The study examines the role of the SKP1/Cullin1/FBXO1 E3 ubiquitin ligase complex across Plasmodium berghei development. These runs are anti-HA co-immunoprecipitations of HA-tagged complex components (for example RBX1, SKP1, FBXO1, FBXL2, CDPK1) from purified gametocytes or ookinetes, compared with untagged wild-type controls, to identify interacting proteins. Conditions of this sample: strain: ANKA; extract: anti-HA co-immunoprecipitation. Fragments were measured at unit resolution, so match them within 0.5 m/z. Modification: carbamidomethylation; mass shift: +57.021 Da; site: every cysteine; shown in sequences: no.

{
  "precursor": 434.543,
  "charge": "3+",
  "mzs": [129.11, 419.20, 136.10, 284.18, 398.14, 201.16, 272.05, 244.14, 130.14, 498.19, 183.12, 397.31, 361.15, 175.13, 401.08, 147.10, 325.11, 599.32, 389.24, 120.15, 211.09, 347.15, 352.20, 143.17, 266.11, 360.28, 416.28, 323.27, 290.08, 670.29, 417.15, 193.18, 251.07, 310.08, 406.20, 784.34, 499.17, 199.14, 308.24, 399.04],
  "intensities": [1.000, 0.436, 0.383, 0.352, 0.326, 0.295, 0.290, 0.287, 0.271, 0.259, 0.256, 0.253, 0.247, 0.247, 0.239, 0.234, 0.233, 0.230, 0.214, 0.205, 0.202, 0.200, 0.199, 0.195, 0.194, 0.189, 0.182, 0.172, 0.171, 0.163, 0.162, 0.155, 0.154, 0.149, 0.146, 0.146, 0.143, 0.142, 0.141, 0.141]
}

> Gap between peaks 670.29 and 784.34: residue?
The spacing of 114.05 matches asparagine (N), whose residue mass is 114.04.

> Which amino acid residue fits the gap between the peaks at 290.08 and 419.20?
The observed gap, 129.12, agrees with the residue mass of glutamate (E), 129.04.

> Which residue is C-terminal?
The residue is lysine (K).

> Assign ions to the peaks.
{"129.11": "y1-H2O", "419.20": "b3", "284.18": "y2", "272.05": "b2-H2O", "397.31": "y3", "401.08": "b3-H2O", "147.10": "y1", "599.32": "y5", "352.20": "b6^2", "266.11": "y2-H2O", "290.08": "b2", "670.29": "y6", "784.34": "y7", "199.14": "y3^2"}

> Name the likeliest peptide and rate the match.
  ECEVNATTLHK: confident, 99%

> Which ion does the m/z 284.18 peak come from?
m/z 284.18: y2, the last 2 residues (HK), charge 1+.

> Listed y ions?
y1, y2, y3, y5, y6 and y7.

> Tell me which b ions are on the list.
b2, b3 and b6.